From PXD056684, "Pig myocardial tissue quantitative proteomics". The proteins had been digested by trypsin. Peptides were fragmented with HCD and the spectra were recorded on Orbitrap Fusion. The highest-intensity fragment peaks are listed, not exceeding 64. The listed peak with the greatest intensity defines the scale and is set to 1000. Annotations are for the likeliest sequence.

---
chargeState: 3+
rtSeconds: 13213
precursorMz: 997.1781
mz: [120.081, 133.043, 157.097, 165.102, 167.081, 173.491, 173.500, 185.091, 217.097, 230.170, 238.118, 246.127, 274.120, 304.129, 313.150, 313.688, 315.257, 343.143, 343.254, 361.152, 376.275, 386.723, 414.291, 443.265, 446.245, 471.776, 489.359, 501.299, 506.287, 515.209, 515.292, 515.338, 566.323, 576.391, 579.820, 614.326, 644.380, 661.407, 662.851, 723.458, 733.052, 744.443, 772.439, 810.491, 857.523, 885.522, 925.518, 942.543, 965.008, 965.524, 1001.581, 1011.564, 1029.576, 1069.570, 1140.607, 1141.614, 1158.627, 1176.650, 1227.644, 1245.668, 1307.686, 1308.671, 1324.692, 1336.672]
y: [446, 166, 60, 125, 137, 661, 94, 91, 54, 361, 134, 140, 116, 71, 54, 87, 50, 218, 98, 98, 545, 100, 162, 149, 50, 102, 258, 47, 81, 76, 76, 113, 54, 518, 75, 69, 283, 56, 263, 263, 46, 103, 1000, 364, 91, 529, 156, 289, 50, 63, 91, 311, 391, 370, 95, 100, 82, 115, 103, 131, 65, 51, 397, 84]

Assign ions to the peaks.
376.275 is y1, 489.359 is y2, 576.391 is y3, 723.458 is y4, 810.491 is y5, 925.518 is y6, 1069.570 is y8, 1140.607 is y9, 1227.644 is y10, 614.326 is y10^2, 1324.692 is y11, 662.851 is y11^2, 343.254 is b1, 414.291 is b2, 515.338 is b3, 644.380 is b4, 772.439 is b5, 885.522 is b6, 942.543 is b7, 1029.576 is b8, 1176.650 is b9, 1336.672 is b10, 1011.564 is b8-18, 1158.627 is b9-18, 315.257 is a1, 744.443 is a5, 857.523 is a6, 1001.581 is a8, 157.097 is internal PS-28, 167.081 is internal PS-18, 185.091 is internal PS, 246.127 is internal C(+57.02)L-28, 274.120 is internal C(+57.02)L, 313.150 is internal PSAG, 343.143 is internal C(+57.02)LS-18, 361.152 is internal C(+57.02)LS, 515.209 is internal PSAGSD, 120.081 is imm(F), 133.043 is imm(C(cam)), 230.170 is intact tag, 1141.614 is y9 M+1

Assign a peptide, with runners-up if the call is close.
(+229.16)-LATEQLGSFC(+57.02)LSEPSAGSDSFSLK(+229.16)
Assignment confidence: confident, 99%
Alternatives: nothing close

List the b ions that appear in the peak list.
b1, b2, b3, b4, b5, b6, b7, b8, b9 and b10.